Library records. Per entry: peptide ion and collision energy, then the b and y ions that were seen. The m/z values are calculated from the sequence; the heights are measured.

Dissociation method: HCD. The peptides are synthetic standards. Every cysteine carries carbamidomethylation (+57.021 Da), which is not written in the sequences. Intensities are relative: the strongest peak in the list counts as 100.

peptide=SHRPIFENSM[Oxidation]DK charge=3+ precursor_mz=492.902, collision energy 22
147.113 8 y1
191.103 4 b3++
225.098 33 b2
262.140 7 y2
296.172 33 b5++
369.706 47 b6++
370.150 3 y6++
381.199 14 b3
409.175 4 y3
434.227 53 b7++
443.684 10 y7++
491.249 22 b8++
496.207 15 y4
534.765 7 b9++
548.753 15 y9++
591.336 21 b5
608.282 4 b10++
610.250 40 y5
626.803 100 y10++
665.796 19 b11++
695.333 8 y11++
738.405 10 b6
739.293 29 y6
867.447 4 b7
886.361 17 y7

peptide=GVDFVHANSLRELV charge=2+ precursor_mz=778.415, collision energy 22
157.097 2 b2
231.170 1 y2
272.124 4 b3
419.193 10 b4
516.314 6 y4
518.261 12 b5
519.788 15 y9++
569.322 5 y10++
598.812 8 b11++
629.398 3 y5
642.857 16 y11++
655.320 14 b6
663.333 24 b12++
700.370 14 y12++
716.430 4 y6
719.875 100 b13++
726.357 10 b7
830.473 13 y7
840.400 2 b8
901.510 15 y8
927.432 2 b9
1038.569 30 y9
1040.516 2 b10
1137.637 5 y10

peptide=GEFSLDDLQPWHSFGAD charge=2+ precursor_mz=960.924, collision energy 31
134.045 3 y1
187.071 25 b2
205.082 3 y2
262.103 5 y3
334.140 19 b3
496.204 4 y5
534.256 3 b5
633.263 33 y6
649.283 4 b6
713.325 6 b12++
764.310 4 b7
819.342 8 y7
877.394 5 b8
894.405 4 b16++
916.395 100 y8
1005.452 4 b9
1044.453 3 y9
1157.537 8 y10
1272.564 9 y11
1387.591 19 y12
1500.675 8 y13

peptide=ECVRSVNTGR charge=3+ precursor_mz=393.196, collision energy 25
167.098 1 y3++
175.119 6 y1
224.119 2 y4++
232.140 10 y2
290.081 3 b2
333.188 24 y3
395.220 52 y7++
444.754 66 y8++
447.231 100 y4
524.769 25 y9++
546.299 3 y5
632.282 2 b5
633.331 5 y6
731.350 1 b6

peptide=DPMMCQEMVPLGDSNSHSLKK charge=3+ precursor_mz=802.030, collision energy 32
147.113 14 y1
213.087 18 b2
275.208 6 y2
344.127 30 b3
388.292 6 y3
475.168 13 b4
475.324 12 y4
536.773 9 y10++
593.315 6 y11++
612.383 9 y5
635.199 14 b5
641.841 53 y12++
699.415 8 y6
763.257 15 b6
892.300 34 b7
900.490 29 y8
1015.517 8 y9
1023.340 17 b8
1072.538 48 y10
1122.409 7 b9
1185.622 16 y11
1282.675 100 y12

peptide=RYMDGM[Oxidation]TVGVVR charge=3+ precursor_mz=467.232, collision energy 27
175.119 4 y1
265.176 2 y5++
274.187 4 y2
373.256 5 y3
385.652 3 b6++
430.277 100 y4
436.175 4 b7++
451.212 4 b3
529.346 17 y5
566.239 9 b4
623.261 24 b5
630.393 15 y6
770.296 11 b6
871.344 10 b7

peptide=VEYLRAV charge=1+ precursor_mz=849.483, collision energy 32
229.118 49 b2
345.224 13 y3
392.182 70 b3
458.309 7 y4
505.266 10 b4
621.372 85 y5
661.367 61 b5
732.404 18 b6
750.414 100 y6

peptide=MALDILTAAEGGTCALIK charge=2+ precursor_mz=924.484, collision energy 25
147.113 13 y1
203.085 10 b2
260.197 8 y2
316.169 6 b3
373.281 6 y3
431.196 34 b4
444.318 2 y4
544.280 36 b5
604.349 3 y5
657.364 20 b6
705.396 5 y6
758.412 11 b7
762.418 16 y7
819.439 49 y8
829.449 13 b8
900.486 10 b9
948.482 52 y9
1019.519 82 y10
1029.529 9 b10
1090.556 56 y11
1191.604 100 y12
1304.688 56 y13
1417.772 9 y14
1475.687 2 b15
1588.771 3 b16

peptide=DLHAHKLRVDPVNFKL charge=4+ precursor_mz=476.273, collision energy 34
132.102 17 y1
229.118 5 b2
260.197 39 y2
287.640 4 b5++
324.523 1 b8+++
351.688 6 b6++
357.545 17 b9+++
359.218 1 y6++
366.177 35 b3
395.888 100 b10+++
407.265 10 y3
428.239 26 b11+++
437.214 16 b4
461.261 3 b12+++
486.280 7 b8++
499.276 3 b13+++
521.308 30 y4
535.815 10 b9++
544.317 2 y9++
558.658 5 y14+++
574.273 6 b5
593.328 66 b10++
600.859 2 y10++
641.854 36 b11++
664.906 2 y11++
691.389 14 b12++
702.368 2 b6
717.429 12 y6
733.436 2 y12++
748.410 17 b13++
821.944 1 b14++
1070.622 2 b9
1185.649 4 b10

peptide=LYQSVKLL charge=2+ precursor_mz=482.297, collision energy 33
132.102 30 y1
245.186 25 y2
277.155 48 b2
344.224 9 y6++
373.281 100 y3
405.213 16 b3
416.750 100 b7++
425.755 14 y7++
472.349 27 y4
492.245 11 b4
559.381 70 y5
687.440 59 y6
719.409 27 b6
832.493 34 b7
850.503 66 y7

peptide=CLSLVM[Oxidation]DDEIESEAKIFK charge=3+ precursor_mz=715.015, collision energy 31
147.113 76 y1
274.122 75 b2
294.181 65 y2
361.154 59 b3
407.265 16 y3
476.261 10 y8++
535.360 15 y4
573.307 13 b5
606.397 13 y5
785.869 54 y13++
822.472 79 y7
835.403 61 y14++
891.945 11 y15++
935.461 57 y16++
951.515 100 y8
1064.599 35 y9
1079.438 10 b9
1423.695 13 y12

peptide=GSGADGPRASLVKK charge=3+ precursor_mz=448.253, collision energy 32
145.061 29 b2
147.113 24 y1
202.082 3 b3
273.119 1 b4
275.208 16 y2
374.276 2 y3
449.795 4 y8++
478.306 55 y9++
535.819 32 y10++
571.338 25 y11++
599.849 100 y12++
643.365 2 y13++

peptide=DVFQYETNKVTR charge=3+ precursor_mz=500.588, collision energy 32
175.119 13 y1
215.103 36 b2
276.167 15 y2
359.714 18 y6++
362.171 3 b3
375.235 23 y3
424.235 13 y7++
503.330 15 y4
505.767 100 y8++
569.796 31 y9++
617.373 21 y5
643.330 90 y10++
718.421 49 y6
847.463 44 y7
1010.527 90 y8